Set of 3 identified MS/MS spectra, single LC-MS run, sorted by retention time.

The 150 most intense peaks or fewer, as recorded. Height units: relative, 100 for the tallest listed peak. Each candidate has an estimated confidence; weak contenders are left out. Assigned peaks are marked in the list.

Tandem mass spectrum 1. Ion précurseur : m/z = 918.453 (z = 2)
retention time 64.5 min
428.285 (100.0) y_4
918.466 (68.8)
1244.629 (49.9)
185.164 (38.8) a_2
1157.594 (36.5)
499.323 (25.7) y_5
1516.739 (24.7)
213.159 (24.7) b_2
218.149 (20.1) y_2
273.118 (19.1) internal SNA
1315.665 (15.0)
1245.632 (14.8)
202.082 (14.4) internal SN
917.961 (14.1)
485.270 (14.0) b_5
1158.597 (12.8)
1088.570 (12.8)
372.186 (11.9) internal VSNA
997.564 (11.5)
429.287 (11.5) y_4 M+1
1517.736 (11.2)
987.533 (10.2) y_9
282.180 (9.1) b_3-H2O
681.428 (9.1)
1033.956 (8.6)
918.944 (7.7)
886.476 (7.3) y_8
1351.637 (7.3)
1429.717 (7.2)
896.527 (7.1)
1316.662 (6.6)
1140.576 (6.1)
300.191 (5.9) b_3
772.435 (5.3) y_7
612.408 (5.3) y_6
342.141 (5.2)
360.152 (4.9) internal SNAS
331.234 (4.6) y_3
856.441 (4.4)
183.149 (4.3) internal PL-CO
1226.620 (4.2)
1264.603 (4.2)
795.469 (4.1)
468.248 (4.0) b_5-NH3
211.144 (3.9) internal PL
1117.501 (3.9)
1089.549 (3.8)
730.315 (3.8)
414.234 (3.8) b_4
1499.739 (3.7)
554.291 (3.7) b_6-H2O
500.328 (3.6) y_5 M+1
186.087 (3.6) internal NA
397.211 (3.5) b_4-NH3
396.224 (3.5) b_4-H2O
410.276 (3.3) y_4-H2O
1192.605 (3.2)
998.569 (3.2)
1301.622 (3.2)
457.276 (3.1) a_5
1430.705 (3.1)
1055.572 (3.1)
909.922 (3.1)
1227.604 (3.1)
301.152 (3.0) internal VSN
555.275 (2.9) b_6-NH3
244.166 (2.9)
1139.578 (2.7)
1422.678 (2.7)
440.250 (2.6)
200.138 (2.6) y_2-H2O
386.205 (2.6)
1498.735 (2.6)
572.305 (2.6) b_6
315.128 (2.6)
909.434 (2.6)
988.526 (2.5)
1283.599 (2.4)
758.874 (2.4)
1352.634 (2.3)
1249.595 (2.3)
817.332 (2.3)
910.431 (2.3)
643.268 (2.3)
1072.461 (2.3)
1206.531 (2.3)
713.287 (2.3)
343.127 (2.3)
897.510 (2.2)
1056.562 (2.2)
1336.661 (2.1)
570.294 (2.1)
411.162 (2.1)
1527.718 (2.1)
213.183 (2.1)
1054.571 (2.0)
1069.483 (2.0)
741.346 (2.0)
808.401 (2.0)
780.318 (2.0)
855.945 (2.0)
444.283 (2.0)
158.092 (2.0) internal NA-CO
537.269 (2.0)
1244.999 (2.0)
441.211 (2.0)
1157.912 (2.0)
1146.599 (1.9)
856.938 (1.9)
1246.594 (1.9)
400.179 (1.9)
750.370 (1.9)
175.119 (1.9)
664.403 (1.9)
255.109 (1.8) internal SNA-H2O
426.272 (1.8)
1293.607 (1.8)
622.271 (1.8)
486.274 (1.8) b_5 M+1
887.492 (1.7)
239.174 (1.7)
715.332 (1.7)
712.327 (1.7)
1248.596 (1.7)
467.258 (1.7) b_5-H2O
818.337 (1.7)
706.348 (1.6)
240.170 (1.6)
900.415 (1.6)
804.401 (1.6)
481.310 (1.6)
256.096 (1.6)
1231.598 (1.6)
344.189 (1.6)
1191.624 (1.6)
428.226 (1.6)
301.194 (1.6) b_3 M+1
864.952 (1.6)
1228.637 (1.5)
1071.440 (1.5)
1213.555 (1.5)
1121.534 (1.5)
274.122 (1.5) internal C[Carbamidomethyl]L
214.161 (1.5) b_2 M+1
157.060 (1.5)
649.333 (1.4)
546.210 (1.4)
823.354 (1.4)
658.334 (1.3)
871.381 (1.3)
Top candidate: IVSNASC[Carbamidomethyl]DTNC[Carbamidomethyl]LAPLAK via the M+2 peak
Est. probability: 90%
Residues the ladder does not order: I1-V2, C7-D8, A16-K17

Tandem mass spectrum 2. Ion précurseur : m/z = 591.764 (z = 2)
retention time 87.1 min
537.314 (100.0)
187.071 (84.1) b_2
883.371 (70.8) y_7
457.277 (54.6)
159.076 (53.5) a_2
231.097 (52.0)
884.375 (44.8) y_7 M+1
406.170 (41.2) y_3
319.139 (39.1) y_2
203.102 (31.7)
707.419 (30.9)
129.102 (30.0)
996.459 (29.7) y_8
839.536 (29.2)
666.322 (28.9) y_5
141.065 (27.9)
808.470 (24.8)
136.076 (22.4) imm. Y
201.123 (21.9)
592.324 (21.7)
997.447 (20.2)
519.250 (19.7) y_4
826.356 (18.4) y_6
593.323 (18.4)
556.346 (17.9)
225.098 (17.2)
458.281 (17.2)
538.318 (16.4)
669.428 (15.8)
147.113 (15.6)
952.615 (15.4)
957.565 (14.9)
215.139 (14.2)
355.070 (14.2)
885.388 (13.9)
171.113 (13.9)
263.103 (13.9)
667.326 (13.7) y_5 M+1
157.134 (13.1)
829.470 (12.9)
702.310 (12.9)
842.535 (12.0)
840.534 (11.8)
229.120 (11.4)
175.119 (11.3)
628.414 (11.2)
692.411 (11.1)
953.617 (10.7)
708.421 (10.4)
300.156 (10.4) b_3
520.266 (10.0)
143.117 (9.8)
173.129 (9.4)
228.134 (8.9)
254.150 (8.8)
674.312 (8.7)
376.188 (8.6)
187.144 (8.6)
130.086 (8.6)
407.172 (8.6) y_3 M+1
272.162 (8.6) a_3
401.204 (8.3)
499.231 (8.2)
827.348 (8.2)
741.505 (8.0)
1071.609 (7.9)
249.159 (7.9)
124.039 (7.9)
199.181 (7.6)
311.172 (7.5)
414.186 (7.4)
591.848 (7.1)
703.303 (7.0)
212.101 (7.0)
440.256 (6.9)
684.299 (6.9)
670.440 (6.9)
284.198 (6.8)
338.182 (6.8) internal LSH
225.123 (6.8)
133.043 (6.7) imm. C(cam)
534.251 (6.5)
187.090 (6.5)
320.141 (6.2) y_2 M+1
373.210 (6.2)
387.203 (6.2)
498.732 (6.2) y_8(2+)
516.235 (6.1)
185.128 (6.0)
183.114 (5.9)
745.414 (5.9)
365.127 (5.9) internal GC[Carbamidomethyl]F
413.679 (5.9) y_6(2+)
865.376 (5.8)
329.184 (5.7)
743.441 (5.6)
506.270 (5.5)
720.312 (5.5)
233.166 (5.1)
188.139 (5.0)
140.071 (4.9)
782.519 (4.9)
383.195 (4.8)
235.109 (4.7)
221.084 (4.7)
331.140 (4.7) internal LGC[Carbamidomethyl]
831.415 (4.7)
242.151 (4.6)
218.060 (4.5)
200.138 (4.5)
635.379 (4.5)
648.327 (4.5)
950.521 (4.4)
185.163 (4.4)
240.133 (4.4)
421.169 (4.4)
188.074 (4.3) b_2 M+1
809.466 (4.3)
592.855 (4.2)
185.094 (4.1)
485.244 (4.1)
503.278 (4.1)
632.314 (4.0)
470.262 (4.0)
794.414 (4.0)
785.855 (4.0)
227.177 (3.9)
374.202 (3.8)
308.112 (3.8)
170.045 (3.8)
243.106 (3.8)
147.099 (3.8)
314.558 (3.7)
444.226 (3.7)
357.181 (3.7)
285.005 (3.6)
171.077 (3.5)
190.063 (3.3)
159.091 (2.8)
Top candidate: GELGC[Carbamidomethyl]FLSHY
Est. probability: 99%
Residues the ladder does not order: G1-E2, H9-Y10

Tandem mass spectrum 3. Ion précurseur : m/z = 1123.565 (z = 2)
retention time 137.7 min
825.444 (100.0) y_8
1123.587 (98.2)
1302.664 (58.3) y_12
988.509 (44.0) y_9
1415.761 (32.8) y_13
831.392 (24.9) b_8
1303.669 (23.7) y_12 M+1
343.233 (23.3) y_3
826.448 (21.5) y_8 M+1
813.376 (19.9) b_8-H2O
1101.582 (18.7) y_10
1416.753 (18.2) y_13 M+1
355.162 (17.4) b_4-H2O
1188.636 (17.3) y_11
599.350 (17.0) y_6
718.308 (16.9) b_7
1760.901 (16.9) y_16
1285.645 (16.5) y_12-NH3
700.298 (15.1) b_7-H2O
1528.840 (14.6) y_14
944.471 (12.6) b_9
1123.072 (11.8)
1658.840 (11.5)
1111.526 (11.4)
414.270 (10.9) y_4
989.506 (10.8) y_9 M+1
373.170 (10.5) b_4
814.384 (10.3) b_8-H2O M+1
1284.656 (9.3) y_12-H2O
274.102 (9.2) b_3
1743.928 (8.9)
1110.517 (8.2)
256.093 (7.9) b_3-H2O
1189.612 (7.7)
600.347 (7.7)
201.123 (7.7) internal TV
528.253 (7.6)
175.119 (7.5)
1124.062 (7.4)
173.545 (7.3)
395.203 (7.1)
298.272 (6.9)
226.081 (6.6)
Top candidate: DGTVLCELINSLYPEGQAPVK
Est. probability: 99%
Residues the ladder does not order: D1-T3, C6-E7, P14-E15, G16-Q17, P19-K21

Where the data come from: The sample was taken from Cricetulus griseus. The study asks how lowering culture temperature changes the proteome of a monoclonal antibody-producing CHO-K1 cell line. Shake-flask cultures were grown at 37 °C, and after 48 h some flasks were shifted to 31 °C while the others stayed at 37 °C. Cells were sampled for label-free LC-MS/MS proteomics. Sample conditions: strain: CHO-K1 (monoclonal antibody producing); material: cells; medium: SFM-II; treatment: temperature shift to 31 °C. Protease used: trypsin. Instrument and fragmentation method: Orbitrap Eclipse, HCD.